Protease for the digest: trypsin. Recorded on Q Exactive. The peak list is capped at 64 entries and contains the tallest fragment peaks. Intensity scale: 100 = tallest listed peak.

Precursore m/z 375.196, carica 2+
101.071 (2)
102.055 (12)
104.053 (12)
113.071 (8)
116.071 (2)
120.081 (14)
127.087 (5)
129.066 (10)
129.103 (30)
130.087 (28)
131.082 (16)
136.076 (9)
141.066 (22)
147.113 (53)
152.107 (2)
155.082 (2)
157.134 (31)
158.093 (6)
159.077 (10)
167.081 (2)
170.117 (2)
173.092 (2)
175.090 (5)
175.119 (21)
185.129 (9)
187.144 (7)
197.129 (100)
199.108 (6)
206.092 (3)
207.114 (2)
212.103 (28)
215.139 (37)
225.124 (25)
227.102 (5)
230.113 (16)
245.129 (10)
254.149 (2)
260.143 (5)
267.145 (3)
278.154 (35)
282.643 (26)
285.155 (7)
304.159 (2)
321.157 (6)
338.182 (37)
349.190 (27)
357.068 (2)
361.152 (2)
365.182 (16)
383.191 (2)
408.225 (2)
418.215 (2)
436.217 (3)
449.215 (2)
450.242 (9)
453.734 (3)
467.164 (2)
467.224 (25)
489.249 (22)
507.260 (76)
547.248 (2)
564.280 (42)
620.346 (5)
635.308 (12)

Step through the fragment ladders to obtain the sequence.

The uncharged mass of the precursor at m/z 375.196 (2+) is 748.377 Da.

In the y series, reading runs from the C-terminus and begins at water plus a proton (19.018):
y1 147.113: +128.095 = K
y2 278.154: +131.041 = M
y3 349.190: +71.036 = A
y4 450.242: +101.052 = T
y5 507.260: +57.018 = G
y6 620.346: +113.086 = L/I
From the final y ion to the whole peptide (MH+): 129.04 = E

The peptide that matches is ELGTAMK, with a calculated mass of 748.379 Da. The steps do not tell L from I, so the letters chosen there are not shown by the ladders.

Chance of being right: 0.99
Ion assignments:
ion	m/z
a1	102.055
M immonium	104.053
y1-H2O	129.103
y1-NH3	130.087
y1	147.113
int GTA-H2O	212.103
a2	215.139
b2-H2O	225.124
int GTA	230.113
y5-H2O++	245.129
y2-H2O	260.143
y2	278.154
y3	349.190
int GTAM	361.152
b4-H2O	383.191
y4	450.242
y5-H2O	489.249
y5	507.260
y6	620.346